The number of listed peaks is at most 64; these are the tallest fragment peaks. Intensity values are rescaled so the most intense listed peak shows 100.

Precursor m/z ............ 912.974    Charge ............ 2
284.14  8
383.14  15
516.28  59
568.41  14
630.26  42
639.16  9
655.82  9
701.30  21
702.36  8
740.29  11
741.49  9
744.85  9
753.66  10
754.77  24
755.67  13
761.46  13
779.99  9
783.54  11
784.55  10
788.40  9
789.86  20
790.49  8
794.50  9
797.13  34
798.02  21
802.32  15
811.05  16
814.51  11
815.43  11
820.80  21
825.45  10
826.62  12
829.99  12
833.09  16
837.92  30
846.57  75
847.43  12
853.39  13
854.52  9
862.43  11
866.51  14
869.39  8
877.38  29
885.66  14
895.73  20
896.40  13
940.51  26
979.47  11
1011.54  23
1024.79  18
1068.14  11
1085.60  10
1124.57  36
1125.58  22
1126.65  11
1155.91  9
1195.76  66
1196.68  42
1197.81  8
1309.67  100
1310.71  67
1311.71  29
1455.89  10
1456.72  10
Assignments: {"516.28": "y5", "630.26": "y6", "701.30": "y7", "814.51": "y8", "1085.60": "y11", "568.41": "b6", "740.29": "b8", "853.39": "b9", "940.51": "b10", "1011.54": "b11", "1124.57": "b12", "1195.76": "b13", "1309.67": "b14", "797.13": "b17²⁺", "846.57": "b18²⁺", "825.45": "a9", "702.36": "y7 13C", "854.52": "b9 13C", "1125.58": "b12 13C", "1196.68": "b13 13C", "1310.71": "b14 13C"}
Possible identities: {"ALGKPTGDLSALANPDAVD": 0.99}
Modifications: none
Chemical formula: C78H129N21O29
Calculated monoisotopic mass: 1823.9265 Da
Share of listed intensity explained: 54%
Bonds covered: 10 of 18
Neutral mass: 1823.933 Da
Cleavage: one end was not made by the enzyme

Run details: Metaproteomics of a methanogenic limonene-degrading enrichment culture containing Methanosaeta and the Omnitrophica (OP3) epibiont Candidatus Velamenicoccus archaeovorus, to study its predatory metabolism. Two replicate cultures were split by differential centrifugation into three cell fractions (10kS cells, 100S aggregates, 100S cells), each separated by SDS-PAGE into 10 gel slices. Experimental condition: run type: fraction series; organism: Methanosaeta and Candidatus Velamenicoccus archaeovorus (enrichment culture); material: cells; medium: methanogenic medium with limonene as carbon source; fraction: gel slice 01. Digestion enzyme: trypsin. These are CID spectra acquired on LTQ Orbitrap Velos. Fragment m/z values are accurate only to about 0.5.